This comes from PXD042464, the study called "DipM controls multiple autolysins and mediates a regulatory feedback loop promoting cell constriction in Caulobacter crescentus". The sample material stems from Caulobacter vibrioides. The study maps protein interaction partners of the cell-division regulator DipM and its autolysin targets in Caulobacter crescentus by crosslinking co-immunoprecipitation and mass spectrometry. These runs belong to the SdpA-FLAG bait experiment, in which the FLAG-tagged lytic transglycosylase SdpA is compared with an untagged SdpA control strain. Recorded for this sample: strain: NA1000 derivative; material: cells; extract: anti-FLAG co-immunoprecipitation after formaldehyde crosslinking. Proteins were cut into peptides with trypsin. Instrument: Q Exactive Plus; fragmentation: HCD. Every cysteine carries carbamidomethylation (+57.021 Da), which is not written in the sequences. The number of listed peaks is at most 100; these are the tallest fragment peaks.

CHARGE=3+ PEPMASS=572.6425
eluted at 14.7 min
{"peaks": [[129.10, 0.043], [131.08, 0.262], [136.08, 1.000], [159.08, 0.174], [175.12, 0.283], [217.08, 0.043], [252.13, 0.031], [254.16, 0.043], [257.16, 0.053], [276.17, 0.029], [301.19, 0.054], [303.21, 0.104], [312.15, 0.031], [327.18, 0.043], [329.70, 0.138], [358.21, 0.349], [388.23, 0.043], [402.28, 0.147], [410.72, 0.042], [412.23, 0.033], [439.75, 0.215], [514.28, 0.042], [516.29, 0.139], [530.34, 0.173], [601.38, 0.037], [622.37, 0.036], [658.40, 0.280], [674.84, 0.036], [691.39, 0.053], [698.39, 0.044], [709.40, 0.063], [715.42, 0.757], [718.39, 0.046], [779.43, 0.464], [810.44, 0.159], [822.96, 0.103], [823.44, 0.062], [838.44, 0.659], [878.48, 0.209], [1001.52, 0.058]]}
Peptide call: ASPRPISEYGGAQVKR (confidence 99%)
Modified residues: none
Chemical formula: C74H122N24O23
Precursor mass error: -3.4 ppm
Bonds covered: 13 of 15
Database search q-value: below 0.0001
Protein's organism: Caulobacter vibrioides
Precursor neutral mass: 1714.906 Da
Assigned peaks: 131.08 = a(2), 136.08 = imm. Y, 159.08 = b(2), 175.12 = y(1), 217.08 = internal-SE, 254.16 = internal-PR, 257.16 = y(4)-NH3 2+, 301.19 = y(5) 2+, 303.21 = y(2), 329.70 = y(6) 2+, 358.21 = y(7) 2+, 402.28 = y(3), 410.72 = b(8)-H2O 2+, 412.23 = b(4), 439.75 = y(8) 2+, 530.34 = y(4), 601.38 = y(5), 622.37 = b(6), 658.40 = y(6), 691.39 = b(7)-H2O, 698.39 = y(7)-NH3, 709.40 = b(7), 715.42 = y(7), 779.43 = y(14) 2+, 810.44 = a(8), 822.96 = y(15) 2+, 838.44 = b(8), 878.48 = y(8), 1001.52 = b(9)